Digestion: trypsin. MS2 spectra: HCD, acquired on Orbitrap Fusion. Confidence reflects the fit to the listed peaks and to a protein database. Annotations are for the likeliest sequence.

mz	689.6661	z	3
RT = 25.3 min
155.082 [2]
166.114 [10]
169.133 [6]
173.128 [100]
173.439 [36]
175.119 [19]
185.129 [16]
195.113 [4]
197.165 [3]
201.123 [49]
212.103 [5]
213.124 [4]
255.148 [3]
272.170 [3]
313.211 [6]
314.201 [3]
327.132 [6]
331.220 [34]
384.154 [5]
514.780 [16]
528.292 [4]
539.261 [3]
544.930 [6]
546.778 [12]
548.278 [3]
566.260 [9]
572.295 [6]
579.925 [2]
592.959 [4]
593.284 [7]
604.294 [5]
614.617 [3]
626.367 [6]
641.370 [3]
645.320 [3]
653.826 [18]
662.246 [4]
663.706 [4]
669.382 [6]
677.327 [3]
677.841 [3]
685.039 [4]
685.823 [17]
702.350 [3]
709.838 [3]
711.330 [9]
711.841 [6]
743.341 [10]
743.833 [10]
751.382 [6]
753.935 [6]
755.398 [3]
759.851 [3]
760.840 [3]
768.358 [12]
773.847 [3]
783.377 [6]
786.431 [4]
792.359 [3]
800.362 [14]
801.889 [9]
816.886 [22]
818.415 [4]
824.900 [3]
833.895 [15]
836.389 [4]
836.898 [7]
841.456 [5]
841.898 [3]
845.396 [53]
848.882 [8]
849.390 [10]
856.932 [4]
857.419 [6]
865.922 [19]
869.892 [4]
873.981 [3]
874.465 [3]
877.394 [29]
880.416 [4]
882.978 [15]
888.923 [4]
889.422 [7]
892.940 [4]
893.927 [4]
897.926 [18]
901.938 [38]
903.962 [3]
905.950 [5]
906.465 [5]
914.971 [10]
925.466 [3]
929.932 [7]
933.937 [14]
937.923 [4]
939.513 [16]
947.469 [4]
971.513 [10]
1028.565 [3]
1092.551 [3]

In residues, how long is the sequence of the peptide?
18 residues.

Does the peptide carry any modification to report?
Yes, it bears oxidation on M11.

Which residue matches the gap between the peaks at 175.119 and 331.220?
Delta = 156.101; match: arginine (R) (residue mass 156.101).

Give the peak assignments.
  175.119 y1 +R
  331.220 y2 +R
  166.114 y2 2+
  1092.551 y9
  546.778 y9 2+
  604.294 y10 2+ +D
  685.823 y11 2+ +Y
  743.341 y12 2+ +D
  800.362 y13 2+ +N
  848.882 y14 2+ +P
  877.394 y15 2+ +G
  933.937 y16 2+ +I
  201.123 b2 +TV
  313.211 y2-H2O
  528.292 y4-NH3
  641.370 y5-NH3
  841.456 y7-NH3
  514.780 y9-CH4SO 2+
  572.295 y10-CH4SO 2+
  653.826 y11-CH4SO 2+
  768.358 y13-CH4SO 2+
  816.886 y14-CH4SO 2+
  845.396 y15-CH4SO 2+
  901.938 y16-CH4SO 2+
  173.128 a2
  327.132 internal-PND
  384.154 internal-GPND
  849.390 y14 2+ isotope

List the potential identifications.
TVIGPNDYDSM(+15.99)AEIVDRR
Probability correct: 0.99
Competing matches: none in contention